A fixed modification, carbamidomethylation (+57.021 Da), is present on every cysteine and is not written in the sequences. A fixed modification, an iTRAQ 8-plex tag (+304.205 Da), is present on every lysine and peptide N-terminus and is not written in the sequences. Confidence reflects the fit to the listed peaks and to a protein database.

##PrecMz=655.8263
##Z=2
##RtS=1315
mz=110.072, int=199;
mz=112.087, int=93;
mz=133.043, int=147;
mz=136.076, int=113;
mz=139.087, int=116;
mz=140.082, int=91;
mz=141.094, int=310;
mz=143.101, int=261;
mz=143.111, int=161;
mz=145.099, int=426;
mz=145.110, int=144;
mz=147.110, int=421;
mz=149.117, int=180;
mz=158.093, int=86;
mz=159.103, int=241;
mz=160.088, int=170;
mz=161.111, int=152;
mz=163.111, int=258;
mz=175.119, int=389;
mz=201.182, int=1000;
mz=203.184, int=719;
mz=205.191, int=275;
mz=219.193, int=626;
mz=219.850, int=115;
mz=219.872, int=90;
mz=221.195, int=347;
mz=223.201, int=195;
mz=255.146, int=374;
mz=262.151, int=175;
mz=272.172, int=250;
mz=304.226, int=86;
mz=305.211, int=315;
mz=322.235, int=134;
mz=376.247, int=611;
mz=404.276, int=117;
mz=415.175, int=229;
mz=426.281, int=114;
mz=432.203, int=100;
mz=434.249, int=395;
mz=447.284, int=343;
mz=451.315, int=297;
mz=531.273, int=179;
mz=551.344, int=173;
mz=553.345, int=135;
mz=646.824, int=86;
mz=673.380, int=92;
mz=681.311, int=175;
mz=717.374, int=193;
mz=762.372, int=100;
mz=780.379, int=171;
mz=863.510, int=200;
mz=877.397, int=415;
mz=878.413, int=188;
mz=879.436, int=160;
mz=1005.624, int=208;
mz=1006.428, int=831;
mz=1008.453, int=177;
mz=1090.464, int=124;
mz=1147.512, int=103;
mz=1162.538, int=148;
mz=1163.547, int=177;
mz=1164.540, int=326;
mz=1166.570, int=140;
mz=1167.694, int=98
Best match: ECSVVCPR
Confidence: 99%
Competing matches: none
Mods: only the fixed ones | Chemical formula: C46[13C]7H91N16[15N]O17S2 | Calculated monoisotopic mass: 1309.6425 Da | Precursor error: -3.4 ppm | Share of listed intensity explained: 24% | Bond coverage: 7 of 7 | Protein: Thrombospondin-like N-terminal domain-containing protein (C7M84_002019, A0A3R7MDX3) | Stretches of unproven order: none
Fragment ions: 175.12 -> y1, 272.17 -> y2, 432.20 -> y3, 531.27 -> y4, 717.37 -> y6, 877.40 -> y7, 434.25 -> b1, 681.31 -> b3, 780.38 -> b4, 158.09 -> y1-NH3, 255.15 -> y2-NH3, 415.18 -> y3-NH3, 762.37 -> b4-H2O, 646.82 -> prec-H2O^2, 112.09 -> imm. R-NH3, 133.04 -> imm. C(cam), 305.21 -> whole tag

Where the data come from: Biological source: Penaeus vannamei. Sample details: material: hepatopancreas; treatment: white spot syndrome virus infection; time: 12 h post infection. Enzymatic digestion was performed using trypsin. The instrument used was Q Exactive HF.